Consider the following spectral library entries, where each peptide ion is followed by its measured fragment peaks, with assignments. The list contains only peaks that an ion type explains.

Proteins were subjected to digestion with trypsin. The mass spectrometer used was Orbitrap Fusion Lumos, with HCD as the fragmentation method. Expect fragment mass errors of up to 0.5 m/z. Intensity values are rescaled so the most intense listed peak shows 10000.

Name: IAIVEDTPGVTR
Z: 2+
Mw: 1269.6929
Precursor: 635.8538
x: [157.09,175.09,185.16,276.20,298.23,369.28,397.34,432.25,478.32,487.32,512.44,529.37,530.33,630.44,631.38,745.46,746.43,856.45,874.51,875.47,955.55,973.52,974.52,1086.62,1087.65,1157.68,1158.68]
i: [1179,277,4719,316,2791,544,558,243,255,312,323,3401,657,4028,1035,4021,1213,889,10000,3718,375,8843,3901,2263,1168,1254,556]
ann: ["a2 or y1-18","y1","b2","y2","b3","a4","b4","y4","y9-18^2+","y9^2+","y5-17","y5","y5 iso1","y6","y6 iso1","y7","y7 iso1","y8-18","y8","y8 iso1","y9-18","y9","y9 iso1","y10","y10 iso1","y11","y11 iso1"]
Estimated confidence: very strong, 99%

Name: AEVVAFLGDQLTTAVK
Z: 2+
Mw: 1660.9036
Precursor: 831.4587
x: [201.12,272.15,300.16,371.21,381.21,399.24,418.26,442.30,470.31,519.32,572.32,617.35,632.41,760.53,875.48,876.49,932.58,933.52,1045.62,1046.57,1192.73,1193.73,1263.74,1264.77,1362.84,1363.83]
i: [4751,915,5298,3167,795,1724,1447,783,2478,1599,794,1222,1053,1652,1343,801,10000,3462,6060,2109,5571,3103,6670,2805,1608,959]
ann: ["b2","a3","b3","a4","b4-18","b4","y4","a5","b5","y5","b11^2+","b6","y6","y7","y8","y8 iso1","y9","y9 iso1","y10","y10 iso1","y11","y11 iso1","y12","y12 iso1","y13","y13 iso1"]
Estimated confidence: very strong, 99%

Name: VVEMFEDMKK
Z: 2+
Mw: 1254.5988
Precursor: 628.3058
x: [171.12,199.12,275.14,328.20,406.28,464.91,520.42,521.25,529.41,578.61,650.39,797.40,798.47,911.46,928.48,929.48,1039.53,1040.53,1057.57,1058.51,1156.54,1157.54]
i: [5825,4402,603,1720,1709,558,2264,1675,1462,1600,1117,3650,1428,406,4629,2377,1951,939,10000,4705,1765,699]
ann: ["a2","b2","y2","b3","y3","y7^2+","y8-18^2+","y4","y8^2+","y9^2+","y5","y6","y6 iso1","y7-17","y7","y7 iso1","y8-18","y8-18 iso1","y8","y8 iso1","y9","y9 iso1"]
Estimated confidence: very strong, 99%

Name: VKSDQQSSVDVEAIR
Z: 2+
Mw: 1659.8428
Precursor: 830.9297
x: [175.06,228.13,359.21,430.15,470.23,587.47,687.26,702.46,781.32,801.37,888.63,975.51,976.52,1103.55,1231.75,1232.58,1433.70,1434.68]
i: [2331,3034,3931,3881,2677,5470,3077,4026,3836,2335,2887,8656,3824,2807,3112,2424,10000,6683]
ann: ["y1","b2","y3","b4","y4-18","y5","b13^2+","y6","y14^2+","y7","y8","y9","y9 iso1","y10","y11","y11 iso1","y13","y13 iso1"]
Estimated confidence: very strong, 99%

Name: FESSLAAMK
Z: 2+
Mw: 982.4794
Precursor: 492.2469
x: [249.12,277.16,278.21,349.22,364.19,402.25,420.27,421.30,533.37,534.33,620.41,621.39,689.44,707.41,708.36,818.44,836.50]
i: [6196,2402,1278,1218,199,322,1208,276,688,231,1075,402,285,10000,4082,1129,2932]
ann: ["a2","b2","y2","y3","b3","y4-18","y4","y4 iso1","y5","y5 iso1","y6","y6 iso1","y7-18","y7","y7 iso1","y8-18","y8"]
Estimated confidence: very strong, 99%